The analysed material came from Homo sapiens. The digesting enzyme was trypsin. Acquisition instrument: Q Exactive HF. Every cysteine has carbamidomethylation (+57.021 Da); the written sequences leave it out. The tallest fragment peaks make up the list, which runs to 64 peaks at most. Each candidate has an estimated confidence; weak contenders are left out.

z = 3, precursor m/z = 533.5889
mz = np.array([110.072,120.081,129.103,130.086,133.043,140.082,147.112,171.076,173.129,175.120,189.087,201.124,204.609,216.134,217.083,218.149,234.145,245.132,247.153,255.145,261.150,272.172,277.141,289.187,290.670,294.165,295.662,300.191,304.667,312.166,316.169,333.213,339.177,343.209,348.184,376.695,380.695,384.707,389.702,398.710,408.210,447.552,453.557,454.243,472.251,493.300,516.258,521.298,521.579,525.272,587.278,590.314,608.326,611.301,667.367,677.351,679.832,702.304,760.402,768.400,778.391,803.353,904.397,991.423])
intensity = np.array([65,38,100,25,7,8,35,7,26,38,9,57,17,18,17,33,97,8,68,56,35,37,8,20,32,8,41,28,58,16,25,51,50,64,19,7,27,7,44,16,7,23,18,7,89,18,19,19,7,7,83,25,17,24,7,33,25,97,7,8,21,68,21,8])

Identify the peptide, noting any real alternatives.
HRNLSSTTDDEAPR
Certainty: 0.99

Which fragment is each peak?
175.120 y1+, 272.172 y2+, 343.209 y3+, 472.251 y4+, 587.278 y5+, 702.304 y6+, 803.353 y7+, 904.397 y8+, 991.423 y9+, 294.165 b2+, 408.210 b3+, 204.609 b3++, 521.298 b4+, 261.150 b4++, 608.326 b5+, 304.667 b5++, 348.184 b6++, 398.710 b7++, 255.145 y2-NH3+, 454.243 y4-H2O+, 277.141 b2-NH3+, 590.314 b5-H2O+, 295.662 b5-H2O++, 677.351 b6-H2O+, 339.177 b6-H2O++, 778.391 b7-H2O+, 389.702 b7-H2O++, 493.300 a4+, 171.076 internal ST-H2O, 173.129 internal LS-CO, 189.087 internal ST, 201.124 internal LS, 217.083 internal TD, 110.072 imm(H)

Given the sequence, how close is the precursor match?
The m/z calculates to 533.5888, so the error is +0.3 ppm.

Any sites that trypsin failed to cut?
Count: 1. Location: after R2.

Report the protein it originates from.
Ladinin-1 (LAD1, O00515), residues 34 to 47.